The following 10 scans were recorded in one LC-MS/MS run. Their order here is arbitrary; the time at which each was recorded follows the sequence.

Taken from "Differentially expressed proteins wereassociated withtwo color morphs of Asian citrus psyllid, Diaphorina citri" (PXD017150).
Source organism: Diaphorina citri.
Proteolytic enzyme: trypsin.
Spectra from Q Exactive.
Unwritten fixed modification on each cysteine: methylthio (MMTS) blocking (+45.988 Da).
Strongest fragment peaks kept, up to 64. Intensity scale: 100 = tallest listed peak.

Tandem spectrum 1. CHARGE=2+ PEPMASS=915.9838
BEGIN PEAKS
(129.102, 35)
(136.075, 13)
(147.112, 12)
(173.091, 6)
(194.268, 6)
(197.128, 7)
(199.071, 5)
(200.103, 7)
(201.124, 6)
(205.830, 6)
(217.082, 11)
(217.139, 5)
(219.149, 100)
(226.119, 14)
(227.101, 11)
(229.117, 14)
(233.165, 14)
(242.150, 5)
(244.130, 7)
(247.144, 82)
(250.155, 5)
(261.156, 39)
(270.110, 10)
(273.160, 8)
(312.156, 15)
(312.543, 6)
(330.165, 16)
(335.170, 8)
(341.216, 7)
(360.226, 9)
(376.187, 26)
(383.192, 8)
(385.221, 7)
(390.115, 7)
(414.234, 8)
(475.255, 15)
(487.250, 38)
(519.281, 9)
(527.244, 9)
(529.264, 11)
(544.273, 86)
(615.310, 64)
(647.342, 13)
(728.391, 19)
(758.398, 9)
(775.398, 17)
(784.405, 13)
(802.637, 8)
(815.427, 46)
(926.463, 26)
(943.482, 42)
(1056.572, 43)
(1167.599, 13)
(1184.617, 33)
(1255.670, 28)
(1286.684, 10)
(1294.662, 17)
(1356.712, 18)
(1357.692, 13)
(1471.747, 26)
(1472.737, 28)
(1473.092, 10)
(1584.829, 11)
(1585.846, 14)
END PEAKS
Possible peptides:
1. VFLDTAQLQSLAGPENK	99%
Peak labels: 129.102 [y1-H2O], 147.112 [y1], 173.091 [int(TA)], 199.071 [int(DT-H2O)], 200.103 [int(AQ)], 201.124 [int(SL)], 217.082 [int(DT)], 219.149 [a2], 226.119 [int(AGP)], 227.101 [int(PE)], 229.117 [int(LD)], 242.150 [int(QL)], 244.130 [y2-NH3], 247.144 [b2], 261.156 [y2], 312.156 [int(LDT-H2O)], 330.165 [int(LDT)], 360.226 [b3], 376.187 [int(FLD)], 414.234 [int(TAQL)], 475.255 [b4], 487.250 [y4], 527.244 [y5-NH3], 544.273 [y5], 615.310 [y6], 647.342 [b6], 728.391 [y7], 775.398 [b7], 784.405 [y15-NH3++], 815.427 [y8], 926.463 [y9-NH3], 943.482 [y9], 1056.572 [y10], 1167.599 [y11-NH3], 1184.617 [y11], 1255.670 [y12], 1356.712 [y13], 1471.747 [y14], 1584.829 [y15], 1585.846 [y15 13C]
Elution time: 56.7 minutes

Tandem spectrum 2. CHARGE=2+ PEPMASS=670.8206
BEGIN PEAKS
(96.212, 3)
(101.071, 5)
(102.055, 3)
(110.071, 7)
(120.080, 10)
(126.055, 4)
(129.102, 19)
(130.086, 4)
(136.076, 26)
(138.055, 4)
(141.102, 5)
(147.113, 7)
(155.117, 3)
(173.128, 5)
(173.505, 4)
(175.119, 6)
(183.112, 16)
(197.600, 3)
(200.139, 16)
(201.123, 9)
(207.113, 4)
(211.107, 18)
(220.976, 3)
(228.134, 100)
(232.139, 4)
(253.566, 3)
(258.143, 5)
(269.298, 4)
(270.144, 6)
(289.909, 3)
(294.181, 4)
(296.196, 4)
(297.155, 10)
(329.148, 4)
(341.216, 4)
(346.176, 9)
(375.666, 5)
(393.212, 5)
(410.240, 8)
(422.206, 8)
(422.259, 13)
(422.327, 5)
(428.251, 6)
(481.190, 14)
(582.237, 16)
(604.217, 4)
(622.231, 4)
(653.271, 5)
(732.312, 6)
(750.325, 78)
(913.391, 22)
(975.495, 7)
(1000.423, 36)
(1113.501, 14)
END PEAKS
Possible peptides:
1. LNISYPATGCQK	99%
Peak labels: 101.071 [Imm-Q], 129.102 [y1-H2O], 130.086 [y1-NH3], 136.076 [Imm-Y], 147.113 [y1], 173.128 [int(IS-CO)], 183.112 [int(IS-H2O)], 200.139 [a2], 201.123 [int(IS)], 211.107 [b2-NH3], 228.134 [b2], 258.143 [y2-NH3], 270.144 [int(PAT)], 341.216 [b3], 375.666 [y7++], 410.240 [b4-H2O], 428.251 [b4], 481.190 [y4], 582.237 [y5], 604.217 [int(PATGCQ)], 653.271 [y6], 732.312 [y7-H2O], 750.325 [y7], 913.391 [y8], 1000.423 [y9], 1113.501 [y10]
Elution time: 39.3 minutes

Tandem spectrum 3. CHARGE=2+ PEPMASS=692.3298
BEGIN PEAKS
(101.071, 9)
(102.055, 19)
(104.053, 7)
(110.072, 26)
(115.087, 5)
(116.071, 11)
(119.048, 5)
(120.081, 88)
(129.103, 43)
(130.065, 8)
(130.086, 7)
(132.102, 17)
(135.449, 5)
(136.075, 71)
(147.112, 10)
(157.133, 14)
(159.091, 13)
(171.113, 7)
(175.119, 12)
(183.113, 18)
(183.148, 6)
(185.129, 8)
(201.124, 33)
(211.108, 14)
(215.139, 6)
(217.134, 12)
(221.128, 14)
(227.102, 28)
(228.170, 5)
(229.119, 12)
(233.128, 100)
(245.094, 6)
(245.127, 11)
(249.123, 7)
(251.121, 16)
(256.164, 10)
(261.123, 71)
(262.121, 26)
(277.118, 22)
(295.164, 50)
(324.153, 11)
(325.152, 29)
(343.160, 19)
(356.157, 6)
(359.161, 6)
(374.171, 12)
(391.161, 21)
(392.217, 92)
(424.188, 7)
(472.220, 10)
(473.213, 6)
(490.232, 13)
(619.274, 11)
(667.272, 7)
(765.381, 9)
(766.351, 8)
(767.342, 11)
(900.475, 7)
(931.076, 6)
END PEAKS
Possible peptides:
1. EVNFEFPEPYL	99%
Peak labels: 102.055 [a1], 120.081 [Imm-F], 132.102 [y1], 136.075 [Imm-Y], 201.124 [a2], 211.108 [b2-H2O], 217.134 [int(FP-CO)], 227.102 [int(PE)], 229.119 [b2], 233.128 [int(PY-CO)], 245.127 [int(FP)], 249.123 [int(FE-CO)], 261.123 [int(PY)], 262.121 [int(NF)], 277.118 [int(FE)], 295.164 [y2], 324.153 [int(PEP)], 325.152 [b3-H2O], 343.160 [b3], 374.171 [int(EFP)], 391.161 [int(NFE)], 392.217 [y3], 424.188 [int(FEF)], 472.220 [b4-H2O], 490.232 [b4], 619.274 [b5], 765.381 [y6], 766.351 [b6]
Elution time: 78.6 minutes

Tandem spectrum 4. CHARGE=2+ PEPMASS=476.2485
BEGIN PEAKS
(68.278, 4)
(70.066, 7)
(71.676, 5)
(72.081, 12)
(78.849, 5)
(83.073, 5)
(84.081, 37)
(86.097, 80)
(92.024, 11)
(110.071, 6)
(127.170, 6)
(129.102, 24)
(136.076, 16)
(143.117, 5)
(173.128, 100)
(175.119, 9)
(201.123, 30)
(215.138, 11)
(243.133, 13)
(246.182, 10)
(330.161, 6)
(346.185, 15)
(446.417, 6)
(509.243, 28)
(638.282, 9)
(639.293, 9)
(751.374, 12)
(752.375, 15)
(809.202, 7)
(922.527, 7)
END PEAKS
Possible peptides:
1. SIIEYGGGR	99%
Peak labels: 86.097 [Imm-L/I], 136.076 [Imm-Y], 173.128 [a2], 175.119 [y1], 201.123 [b2], 215.138 [int(IE-CO)], 243.133 [int(IE)], 346.185 [y4], 509.243 [y5], 638.282 [y6], 751.374 [y7]
Elution time: 24.1 minutes

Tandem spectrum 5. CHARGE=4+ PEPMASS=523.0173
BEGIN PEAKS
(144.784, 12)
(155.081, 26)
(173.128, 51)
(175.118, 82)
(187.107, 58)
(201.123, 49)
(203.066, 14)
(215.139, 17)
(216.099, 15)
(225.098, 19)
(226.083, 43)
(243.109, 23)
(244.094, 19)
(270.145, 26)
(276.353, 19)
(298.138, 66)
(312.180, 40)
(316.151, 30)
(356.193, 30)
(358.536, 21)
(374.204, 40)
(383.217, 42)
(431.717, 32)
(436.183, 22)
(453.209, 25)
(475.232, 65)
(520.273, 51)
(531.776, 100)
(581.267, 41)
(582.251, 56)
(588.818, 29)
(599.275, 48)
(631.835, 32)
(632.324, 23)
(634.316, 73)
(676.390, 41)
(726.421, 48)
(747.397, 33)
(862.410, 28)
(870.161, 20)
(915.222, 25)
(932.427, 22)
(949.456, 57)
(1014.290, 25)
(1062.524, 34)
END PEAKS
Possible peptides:
1. QNINELDSLLSDLNHAHR	99%
Peak labels: 173.128 [int(SL-CO)], 175.118 [y1], 201.123 [int(SL)], 203.066 [int(DS)], 216.099 [int(NE-CO)], 225.098 [b2-H2O], 226.083 [b2-NH3], 243.109 [b2], 244.094 [int(NE)], 298.138 [int(LDS-H2O)], 312.180 [y2], 316.151 [int(LDS)], 356.193 [b3], 374.204 [y6++], 383.217 [y3], 431.717 [y7++], 453.209 [b4-NH3], 475.232 [y8++], 520.273 [y4], 531.776 [y9++], 581.267 [b5-H2O], 582.251 [b5-NH3], 599.275 [b5], 631.835 [y11++], 634.316 [y5], 747.397 [y6], 932.427 [y8-NH3], 949.456 [y8]
Elution time: 59.1 minutes

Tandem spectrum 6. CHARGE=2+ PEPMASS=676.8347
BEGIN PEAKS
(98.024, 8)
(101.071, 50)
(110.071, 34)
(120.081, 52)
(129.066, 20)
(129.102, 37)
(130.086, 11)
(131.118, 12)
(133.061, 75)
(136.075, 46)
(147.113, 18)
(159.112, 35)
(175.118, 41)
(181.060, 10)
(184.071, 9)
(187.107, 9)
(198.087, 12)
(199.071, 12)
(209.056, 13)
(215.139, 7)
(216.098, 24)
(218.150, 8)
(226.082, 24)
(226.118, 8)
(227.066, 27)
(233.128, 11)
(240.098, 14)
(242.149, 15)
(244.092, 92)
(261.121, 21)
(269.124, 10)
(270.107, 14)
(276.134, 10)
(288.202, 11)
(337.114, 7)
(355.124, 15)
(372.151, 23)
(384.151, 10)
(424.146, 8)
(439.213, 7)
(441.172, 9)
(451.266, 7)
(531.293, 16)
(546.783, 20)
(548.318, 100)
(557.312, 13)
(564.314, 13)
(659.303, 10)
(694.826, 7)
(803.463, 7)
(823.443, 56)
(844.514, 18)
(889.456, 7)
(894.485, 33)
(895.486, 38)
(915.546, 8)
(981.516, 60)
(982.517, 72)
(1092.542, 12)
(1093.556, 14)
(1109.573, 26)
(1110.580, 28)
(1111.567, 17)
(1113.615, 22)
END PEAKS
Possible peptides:
1. DQQSAFQPYLR	99%
Peak labels: 101.071 [Imm-Q], 120.081 [Imm-F], 136.075 [Imm-Y], 175.118 [y1], 216.098 [a2], 226.082 [b2-H2O], 226.118 [int(QP)], 227.066 [b2-NH3], 233.128 [int(PY-CO)], 244.092 [b2], 261.121 [int(PY)], 276.134 [int(FQ)], 288.202 [y2], 355.124 [b3-NH3], 372.151 [b3], 441.172 [b4-H2O], 451.266 [y3], 531.293 [y4-NH3], 548.318 [y4], 823.443 [y6], 894.485 [y7], 981.516 [y8], 982.517 [y8 13C], 1092.542 [y9-NH3], 1109.573 [y9], 1110.580 [y9 13C]
Elution time: 41.7 minutes

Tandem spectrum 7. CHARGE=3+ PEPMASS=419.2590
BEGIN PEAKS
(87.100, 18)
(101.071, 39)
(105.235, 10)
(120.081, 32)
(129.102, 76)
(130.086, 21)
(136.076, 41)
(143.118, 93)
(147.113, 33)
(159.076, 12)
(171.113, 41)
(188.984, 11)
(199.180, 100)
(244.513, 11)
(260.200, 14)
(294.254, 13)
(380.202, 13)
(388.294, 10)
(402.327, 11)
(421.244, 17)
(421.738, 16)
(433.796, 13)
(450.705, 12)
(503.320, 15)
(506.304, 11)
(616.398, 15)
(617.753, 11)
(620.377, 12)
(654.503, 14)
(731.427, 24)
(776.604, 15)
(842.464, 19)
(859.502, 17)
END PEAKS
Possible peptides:
1. LIGLQDIDKLK	98%
Peak labels: 101.071 [Imm-Q], 129.102 [y1-H2O], 130.086 [y1-NH3], 147.113 [y1], 199.180 [a2], 260.200 [y2], 388.294 [y3], 421.244 [y7-H2O++], 421.738 [y7-NH3++], 503.320 [y4], 506.304 [y9-H2O++], 616.398 [y5], 731.427 [y6], 842.464 [y7-NH3], 859.502 [y7]
Elution time: 49.4 minutes

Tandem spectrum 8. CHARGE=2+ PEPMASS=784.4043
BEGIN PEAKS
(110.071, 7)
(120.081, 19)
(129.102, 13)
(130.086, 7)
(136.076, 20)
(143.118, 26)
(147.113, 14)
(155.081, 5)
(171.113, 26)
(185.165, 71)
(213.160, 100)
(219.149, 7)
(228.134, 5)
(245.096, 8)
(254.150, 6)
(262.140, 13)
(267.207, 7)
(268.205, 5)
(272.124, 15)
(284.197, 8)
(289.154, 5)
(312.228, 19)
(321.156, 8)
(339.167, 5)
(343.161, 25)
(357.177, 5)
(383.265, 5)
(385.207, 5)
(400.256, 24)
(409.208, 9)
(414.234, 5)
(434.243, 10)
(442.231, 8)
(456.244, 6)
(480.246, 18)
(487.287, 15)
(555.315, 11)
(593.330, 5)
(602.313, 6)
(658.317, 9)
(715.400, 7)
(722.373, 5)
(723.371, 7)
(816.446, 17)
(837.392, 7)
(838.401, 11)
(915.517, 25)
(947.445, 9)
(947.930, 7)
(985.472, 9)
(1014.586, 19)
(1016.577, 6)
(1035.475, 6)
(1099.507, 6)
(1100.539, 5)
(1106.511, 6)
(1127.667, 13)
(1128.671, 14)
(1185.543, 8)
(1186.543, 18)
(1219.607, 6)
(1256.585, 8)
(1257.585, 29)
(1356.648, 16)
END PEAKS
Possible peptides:
1. VLVASNFDEIAFDK	99%
Peak labels: 120.081 [Imm-F], 129.102 [y1-H2O], 130.086 [y1-NH3], 147.113 [y1], 185.165 [a2], 213.160 [b2], 262.140 [y2], 284.197 [int(LVA)], 312.228 [b3], 383.265 [b4], 409.208 [y3], 480.246 [y4], 593.330 [y5], 722.373 [y6], 837.392 [y7], 1185.543 [y10], 1256.585 [y11]
Elution time: 58.0 minutes

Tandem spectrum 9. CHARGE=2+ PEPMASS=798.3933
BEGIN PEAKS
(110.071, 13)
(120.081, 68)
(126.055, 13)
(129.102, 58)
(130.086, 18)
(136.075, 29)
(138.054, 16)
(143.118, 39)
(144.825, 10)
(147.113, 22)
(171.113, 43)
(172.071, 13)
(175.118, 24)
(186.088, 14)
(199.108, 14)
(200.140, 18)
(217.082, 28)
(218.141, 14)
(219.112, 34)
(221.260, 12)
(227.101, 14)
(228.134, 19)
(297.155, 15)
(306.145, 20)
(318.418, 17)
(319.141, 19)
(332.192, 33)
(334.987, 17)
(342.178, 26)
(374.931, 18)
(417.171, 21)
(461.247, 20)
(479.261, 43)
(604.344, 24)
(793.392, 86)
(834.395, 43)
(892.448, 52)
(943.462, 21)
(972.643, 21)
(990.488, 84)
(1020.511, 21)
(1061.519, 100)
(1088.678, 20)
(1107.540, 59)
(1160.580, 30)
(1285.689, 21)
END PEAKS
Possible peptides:
1. AVGNFSQVNAEFGQK	99%
Peak labels: 120.081 [Imm-F], 129.102 [y1-H2O], 130.086 [y1-NH3], 143.118 [a2], 147.113 [y1], 171.113 [b2], 172.071 [int(GN)], 186.088 [int(NA)], 200.140 [a3], 228.134 [b3], 319.141 [int(GNF)], 332.192 [y3], 342.178 [b4], 461.247 [y4-H2O], 479.261 [y4], 892.448 [y8], 1020.511 [y9], 1107.540 [y10]
Elution time: 40.3 minutes

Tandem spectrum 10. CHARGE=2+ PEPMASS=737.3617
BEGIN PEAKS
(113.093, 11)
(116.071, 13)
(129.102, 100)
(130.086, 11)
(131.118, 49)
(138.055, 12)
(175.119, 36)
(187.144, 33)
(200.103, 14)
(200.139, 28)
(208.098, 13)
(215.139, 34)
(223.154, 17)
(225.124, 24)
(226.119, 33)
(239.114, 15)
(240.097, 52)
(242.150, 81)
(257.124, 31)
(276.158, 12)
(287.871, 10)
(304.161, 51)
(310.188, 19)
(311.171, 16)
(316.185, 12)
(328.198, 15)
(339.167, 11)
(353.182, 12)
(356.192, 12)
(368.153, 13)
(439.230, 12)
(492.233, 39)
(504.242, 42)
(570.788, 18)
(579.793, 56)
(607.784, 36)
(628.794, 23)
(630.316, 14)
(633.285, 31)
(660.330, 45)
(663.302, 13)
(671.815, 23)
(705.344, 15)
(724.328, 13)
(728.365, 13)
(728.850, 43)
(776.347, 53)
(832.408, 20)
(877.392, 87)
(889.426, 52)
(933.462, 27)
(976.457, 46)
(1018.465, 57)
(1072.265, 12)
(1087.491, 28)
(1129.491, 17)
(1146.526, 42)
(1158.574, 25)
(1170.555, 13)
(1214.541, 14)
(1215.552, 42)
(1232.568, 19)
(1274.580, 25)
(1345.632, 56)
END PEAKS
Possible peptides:
1. LQQQVGDNVSEEK	99%
Peak labels: 129.102 [y1-H2O], 130.086 [y1-NH3], 225.124 [b2-NH3], 242.150 [b2], 276.158 [y2], 353.182 [b3-NH3], 356.192 [int(QQV)], 492.233 [y4], 607.784 [y11-H2O++], 671.815 [y12-H2O++], 705.344 [y6], 728.365 [parent-H2O++], 728.850 [parent-NH3++], 877.392 [y8], 976.457 [y9], 1087.491 [y10-NH3], 1214.541 [y11-H2O], 1215.552 [y11-NH3], 1232.568 [y11]
Elution time: 15.7 minutes